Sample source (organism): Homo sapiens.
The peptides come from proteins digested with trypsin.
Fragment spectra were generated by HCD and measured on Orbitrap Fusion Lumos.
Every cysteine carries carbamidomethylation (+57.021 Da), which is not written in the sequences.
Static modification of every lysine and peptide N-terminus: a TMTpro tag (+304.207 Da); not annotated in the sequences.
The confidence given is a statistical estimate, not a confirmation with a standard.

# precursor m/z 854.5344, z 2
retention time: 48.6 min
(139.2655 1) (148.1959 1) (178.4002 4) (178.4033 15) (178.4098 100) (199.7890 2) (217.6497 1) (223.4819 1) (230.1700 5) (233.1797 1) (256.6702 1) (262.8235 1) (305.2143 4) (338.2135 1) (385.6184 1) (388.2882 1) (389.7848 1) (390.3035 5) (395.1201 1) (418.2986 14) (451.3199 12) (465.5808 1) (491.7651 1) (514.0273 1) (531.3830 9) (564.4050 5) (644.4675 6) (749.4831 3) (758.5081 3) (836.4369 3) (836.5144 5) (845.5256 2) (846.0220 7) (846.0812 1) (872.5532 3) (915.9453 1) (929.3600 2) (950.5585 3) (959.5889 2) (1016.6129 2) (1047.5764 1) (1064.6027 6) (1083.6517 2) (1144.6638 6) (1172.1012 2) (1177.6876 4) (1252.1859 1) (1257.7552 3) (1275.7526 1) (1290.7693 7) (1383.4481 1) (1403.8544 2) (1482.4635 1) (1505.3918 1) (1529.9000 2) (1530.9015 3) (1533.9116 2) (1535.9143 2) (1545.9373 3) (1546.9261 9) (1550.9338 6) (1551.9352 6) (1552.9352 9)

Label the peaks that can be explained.
451.3199 (y1), 564.4050 (y2), 749.4831 (y4), 836.5144 (y5), 950.5585 (y6), 1064.6027 (y7), 1177.6876 (y8), 1290.7693 (y9), 418.2986 (b1), 531.3830 (b2), 644.4675 (b3), 758.5081 (b4), 872.5532 (b5), 959.5889 (b6), 1016.6129 (b7), 1144.6638 (b8), 1257.7552 (b9), 1047.5764 (y7-NH3), 390.3035 (a1), 845.5256 (precursor-H2O(2+)), 846.0220 (precursor-NH3(2+)), 305.2143 (cleaved tag)

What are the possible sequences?
1. ILLNNSGQIK (prob. 99%)

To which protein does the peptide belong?
Cyclin-dependent kinase 12 (CDK12, Q9NYV4), residues 865 to 874.

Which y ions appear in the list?
y1, y2, y4, y5, y6, y7, y8 and y9.